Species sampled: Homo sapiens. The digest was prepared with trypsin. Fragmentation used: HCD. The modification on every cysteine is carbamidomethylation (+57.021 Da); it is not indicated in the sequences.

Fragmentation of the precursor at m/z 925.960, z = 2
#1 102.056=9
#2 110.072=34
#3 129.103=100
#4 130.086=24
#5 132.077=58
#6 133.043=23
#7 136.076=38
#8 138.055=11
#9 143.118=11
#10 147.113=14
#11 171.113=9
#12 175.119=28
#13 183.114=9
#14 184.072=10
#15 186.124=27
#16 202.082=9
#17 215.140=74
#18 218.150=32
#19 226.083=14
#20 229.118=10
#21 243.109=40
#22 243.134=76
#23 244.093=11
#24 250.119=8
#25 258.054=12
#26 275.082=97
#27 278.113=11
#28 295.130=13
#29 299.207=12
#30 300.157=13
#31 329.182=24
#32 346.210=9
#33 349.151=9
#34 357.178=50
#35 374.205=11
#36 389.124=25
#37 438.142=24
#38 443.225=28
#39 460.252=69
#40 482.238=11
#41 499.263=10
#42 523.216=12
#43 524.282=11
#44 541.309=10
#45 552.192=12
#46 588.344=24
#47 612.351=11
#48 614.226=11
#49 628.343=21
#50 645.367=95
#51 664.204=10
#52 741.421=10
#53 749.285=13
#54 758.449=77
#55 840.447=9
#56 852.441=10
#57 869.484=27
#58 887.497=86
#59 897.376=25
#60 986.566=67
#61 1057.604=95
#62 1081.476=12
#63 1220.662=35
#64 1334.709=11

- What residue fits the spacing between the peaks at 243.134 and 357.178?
  The gap is 114.044, which matches asparagine (N), residue mass 114.043.

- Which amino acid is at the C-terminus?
  Lysine, K.

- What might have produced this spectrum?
  LENCNYAVELGKNQAK - firm

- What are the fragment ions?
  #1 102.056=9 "E immonium"
#2 110.072=34 "unassigned"
#3 129.103=100 "y1-H2O"
#4 130.086=24 "y1-NH3"
#5 132.077=58 "unassigned"
#6 133.043=23 "C(cam) immonium"
#7 136.076=38 "Y immonium"
#8 138.055=11 "unassigned"
#9 143.118=11 "internal AV-CO"
#10 147.113=14 "y1"
#11 171.113=9 "internal AV"
#12 175.119=28 "unassigned"
#13 183.114=9 "unassigned"
#14 184.072=10 "unassigned"
#15 186.124=27 "internal GK"
#16 202.082=9 "unassigned"
#17 215.140=74 "a2"
#18 218.150=32 "y2"
#19 226.083=14 "internal EN-H2O"
#20 229.118=10 "internal VE"
#21 243.109=40 "internal NQ"
#22 243.134=76 "b2"
#23 244.093=11 "internal EN"
#24 250.119=8 "internal NY-CO"
#25 258.054=12 "unassigned"
#26 275.082=97 "internal NC"
#27 278.113=11 "internal NY"
#28 295.130=13 "unassigned"
#29 299.207=12 "internal LGK"
#30 300.157=13 "internal AVE"
#31 329.182=24 "a3"
#32 346.210=9 "y3"
#33 349.151=9 "internal NYA"
#34 357.178=50 "b3"
#35 374.205=11 "unassigned"
#36 389.124=25 "internal NCN"
#37 438.142=24 "internal CNY"
#38 443.225=28 "y4-NH3"
#39 460.252=69 "y4"
#40 482.238=11 "unassigned"
#41 499.263=10 "unassigned"
#42 523.216=12 "unassigned"
#43 524.282=11 "unassigned"
#44 541.309=10 "unassigned"
#45 552.192=12 "internal NCNY"
#46 588.344=24 "y5"
#47 612.351=11 "unassigned"
#48 614.226=11 "b5-NH3"
#49 628.343=21 "y6-NH3"
#50 645.367=95 "y6"
#51 664.204=10 "unassigned"
#52 741.421=10 "y7-NH3"
#53 749.285=13 "unassigned"
#54 758.449=77 "y7"
#55 840.447=9 "unassigned"
#56 852.441=10 "unassigned"
#57 869.484=27 "y8-H2O"
#58 887.497=86 "y8"
#59 897.376=25 "unassigned"
#60 986.566=67 "y9"
#61 1057.604=95 "y10"
#62 1081.476=12 "unassigned"
#63 1220.662=35 "y11"
#64 1334.709=11 "y12"

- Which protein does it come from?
  Plastin-2 (LCP1, P13796), residues 457 to 472.

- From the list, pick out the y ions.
  y1, y2, y3, y4, y5, y6, y7, y8, y9, y10, y11 and y12.